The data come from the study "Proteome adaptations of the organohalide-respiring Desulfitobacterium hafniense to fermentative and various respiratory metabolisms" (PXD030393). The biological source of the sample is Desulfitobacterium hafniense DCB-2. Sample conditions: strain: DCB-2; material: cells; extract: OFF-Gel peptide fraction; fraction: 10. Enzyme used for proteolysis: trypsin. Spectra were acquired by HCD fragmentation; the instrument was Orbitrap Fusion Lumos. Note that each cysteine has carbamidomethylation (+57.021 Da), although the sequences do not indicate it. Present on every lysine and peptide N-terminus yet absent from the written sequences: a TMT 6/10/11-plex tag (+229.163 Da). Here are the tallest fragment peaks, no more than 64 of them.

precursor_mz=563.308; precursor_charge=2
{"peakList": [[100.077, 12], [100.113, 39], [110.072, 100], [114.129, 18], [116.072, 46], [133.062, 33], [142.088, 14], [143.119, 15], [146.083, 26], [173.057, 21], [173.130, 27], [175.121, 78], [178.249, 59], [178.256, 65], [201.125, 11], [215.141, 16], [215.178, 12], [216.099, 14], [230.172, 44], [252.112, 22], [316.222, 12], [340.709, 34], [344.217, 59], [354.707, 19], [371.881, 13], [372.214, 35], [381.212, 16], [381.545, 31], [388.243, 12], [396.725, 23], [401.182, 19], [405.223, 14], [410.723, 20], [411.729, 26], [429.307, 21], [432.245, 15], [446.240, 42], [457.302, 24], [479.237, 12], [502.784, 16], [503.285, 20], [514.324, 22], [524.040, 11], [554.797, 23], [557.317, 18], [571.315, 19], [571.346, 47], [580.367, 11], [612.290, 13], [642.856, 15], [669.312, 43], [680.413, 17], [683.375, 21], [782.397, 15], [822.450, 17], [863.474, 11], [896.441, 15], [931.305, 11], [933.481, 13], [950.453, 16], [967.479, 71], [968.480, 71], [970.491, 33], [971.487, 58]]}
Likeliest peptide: NIGGHNER - 99%
Modified residues: only the fixed ones | Elemental formula: C43[13C]4H77N16[15N]O15 | Explained intensity: 35% | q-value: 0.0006 | From protein: dTDP-glucose 4,6-dehydratase (Dhaf_4468, B8FVR9)
What each peak is:
mz,ion
110.072,imm(H)
175.121,y1
230.172,cleaved tag
252.112,int(GGH)
316.222,a1
344.217,b1
354.707,b5++
401.182,y3-NH3
411.729,b6++
429.307,a2
457.302,b2
514.324,b3
554.797,prec-NH3++
571.346,b4
612.290,y5
669.312,y6
782.397,y7
822.450,b6
933.481,b7-H2O